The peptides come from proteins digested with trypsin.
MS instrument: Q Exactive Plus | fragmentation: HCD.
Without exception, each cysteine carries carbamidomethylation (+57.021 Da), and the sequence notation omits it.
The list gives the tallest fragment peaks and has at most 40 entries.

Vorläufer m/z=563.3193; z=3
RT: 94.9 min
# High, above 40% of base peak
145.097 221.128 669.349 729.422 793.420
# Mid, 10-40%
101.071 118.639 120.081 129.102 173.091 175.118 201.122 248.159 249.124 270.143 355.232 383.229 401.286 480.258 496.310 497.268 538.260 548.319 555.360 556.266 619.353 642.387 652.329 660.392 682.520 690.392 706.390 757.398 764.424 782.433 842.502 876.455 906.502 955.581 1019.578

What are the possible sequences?
TANPTAILLSSAM[Oxidation]LLR - secure, 99%

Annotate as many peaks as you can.
175.118: y1; 401.286: y3; 548.319: y4; 619.353: y5; 706.390: y6; 793.420: y7; 906.502: y8; 1019.578: y9; 173.091: b2; 556.266: b6; 669.349: b7; 782.433: b8; 555.360: y5-64; 642.387: y6-64; 729.422: y7-64; 842.502: y8-64; 955.581: y9-64; 538.260: b6-18; 652.329: b7-17; 764.424: b8-18; 145.097: a2; 201.122: internal LS; 270.143: internal PTA; 383.229: internal PTAI; 496.310: internal PTAIL

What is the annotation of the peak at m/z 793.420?
Peak at m/z 793.420, assigned y7: the last 7 residues (SSAMLLR), charge 1+.